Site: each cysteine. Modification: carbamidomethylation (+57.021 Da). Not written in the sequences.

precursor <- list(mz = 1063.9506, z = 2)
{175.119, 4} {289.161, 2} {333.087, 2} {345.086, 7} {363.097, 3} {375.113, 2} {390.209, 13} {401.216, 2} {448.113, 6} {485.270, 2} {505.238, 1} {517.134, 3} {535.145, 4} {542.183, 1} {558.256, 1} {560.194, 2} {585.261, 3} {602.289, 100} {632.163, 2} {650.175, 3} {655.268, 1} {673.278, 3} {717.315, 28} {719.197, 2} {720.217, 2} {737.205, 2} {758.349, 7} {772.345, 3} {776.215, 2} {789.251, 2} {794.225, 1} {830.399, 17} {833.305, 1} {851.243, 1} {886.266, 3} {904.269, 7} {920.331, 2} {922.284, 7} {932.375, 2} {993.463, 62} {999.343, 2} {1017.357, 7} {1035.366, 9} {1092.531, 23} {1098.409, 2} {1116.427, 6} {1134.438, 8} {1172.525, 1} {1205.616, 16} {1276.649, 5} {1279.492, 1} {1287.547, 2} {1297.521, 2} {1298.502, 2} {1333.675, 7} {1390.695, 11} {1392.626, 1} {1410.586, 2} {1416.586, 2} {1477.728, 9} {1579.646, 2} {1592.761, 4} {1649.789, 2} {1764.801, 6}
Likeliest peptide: DSCN[Deamidated]GDSGGALVYLDPDTNR
Posterior probability: 0.98
Modifications: deamidation on N4
Explained intensity: 89%
Peaks accounted for: y1 at 175.119; y2 at 289.161; CN[Deamidated]G internal at 333.087; b3-H2O at 345.086; b3 at 363.097; N[Deamidated]GDS internal at 375.113; y3 at 390.209; CN[Deamidated]GD internal at 448.113; y4 at 505.238; b5-H2O at 517.134; b5 at 535.145; y5-NH3 at 585.261; y5 at 602.289; b6-H2O at 632.163; b6 at 650.175; y6 at 717.315; b7-H2O at 719.197; b7 at 737.205; b8-H2O at 776.215; b8 at 794.225; y7 at 830.399; b9 at 851.243; b10-H2O at 904.269; b10 at 922.284; y8 at 993.463; b11-H2O at 1017.357; b11 at 1035.366; y9 at 1092.531; b12-H2O at 1116.427; b12 at 1134.438; y10 at 1205.616; y11 at 1276.649; b13-H2O at 1279.492; y12 at 1333.675; y13 at 1390.695; b14 at 1410.586; y14 at 1477.728; y15 at 1592.761; y16 at 1649.789; y17 at 1764.801

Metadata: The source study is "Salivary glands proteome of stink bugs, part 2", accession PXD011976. Sample: Nezara viridula. The sample: material: salivary glands; sex and stage: mature female; extract: soluble protein extract, trypsin digest. For digestion, trypsin was used. The instrument was Q Exactive Plus.